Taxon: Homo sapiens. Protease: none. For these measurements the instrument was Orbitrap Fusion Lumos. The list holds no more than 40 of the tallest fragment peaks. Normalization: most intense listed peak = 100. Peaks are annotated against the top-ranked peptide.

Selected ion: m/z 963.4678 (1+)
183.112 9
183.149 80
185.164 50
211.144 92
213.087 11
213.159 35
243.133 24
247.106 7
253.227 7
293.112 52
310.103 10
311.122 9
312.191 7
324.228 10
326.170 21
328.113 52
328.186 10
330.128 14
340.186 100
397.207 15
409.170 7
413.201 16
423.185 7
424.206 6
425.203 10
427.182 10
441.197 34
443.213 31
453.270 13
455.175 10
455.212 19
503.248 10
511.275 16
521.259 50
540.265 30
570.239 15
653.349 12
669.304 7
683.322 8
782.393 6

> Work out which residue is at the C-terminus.
Tyrosine (Y)

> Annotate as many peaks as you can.
y2 311.122 | y3 424.206 | y4 521.259 | b2 213.159 | b3 328.186 | b4 443.213 | b5 540.265 | b6 653.349 | b7 782.393 | y2-H2O 293.112 | y4-H2O 503.248 | b4-H2O 425.203 | a2 185.164 | internal DPL 326.170 | internal DDP 328.113 | internal VDD 330.128 | internal PLE 340.186 | internal VDDP 427.182 | internal DDPL 441.197 | internal DPLE 455.212

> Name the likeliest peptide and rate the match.
1. LVDDPLEY (0.99)

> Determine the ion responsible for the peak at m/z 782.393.
m/z 782.393: b7, the first 7 residues (LVDDPLE), charge 1+.

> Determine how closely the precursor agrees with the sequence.
Error +0.9 ppm vs. calculated m/z 963.4670.